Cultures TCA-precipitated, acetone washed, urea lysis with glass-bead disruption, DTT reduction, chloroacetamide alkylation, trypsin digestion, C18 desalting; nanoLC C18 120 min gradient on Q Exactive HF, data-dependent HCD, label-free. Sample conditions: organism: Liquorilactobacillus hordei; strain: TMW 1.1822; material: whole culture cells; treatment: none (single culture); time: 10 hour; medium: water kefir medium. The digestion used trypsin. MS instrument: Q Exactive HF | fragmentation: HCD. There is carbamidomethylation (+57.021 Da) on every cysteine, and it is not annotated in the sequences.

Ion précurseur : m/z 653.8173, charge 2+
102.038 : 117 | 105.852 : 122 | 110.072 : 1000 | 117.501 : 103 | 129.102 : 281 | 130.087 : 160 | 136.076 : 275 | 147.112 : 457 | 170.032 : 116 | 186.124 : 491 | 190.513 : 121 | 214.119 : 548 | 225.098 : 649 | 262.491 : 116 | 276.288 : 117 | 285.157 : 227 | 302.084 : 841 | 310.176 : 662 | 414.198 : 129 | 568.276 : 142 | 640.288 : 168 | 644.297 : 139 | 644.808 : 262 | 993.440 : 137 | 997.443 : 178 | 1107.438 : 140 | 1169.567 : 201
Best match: HSETIVTNDYK (high, 99%)
Modified residues: none; Molecular formula: C56H87N15O21; Theoretical neutral mass: 1305.6201 Da; Explained intensity: 54%; Bond coverage: 6 of 10; Protein's organism: Liquorilactobacillus hordei
Explained peaks: y1 = 147.112, y2 = 310.176, y5 = 640.288, y10 = 1169.567, b2 = 225.098, b5 = 568.276, y1-18 = 129.102, y1-17 = 130.087, precursor-18(2+) = 644.808, H immonium = 110.072, Y immonium = 136.076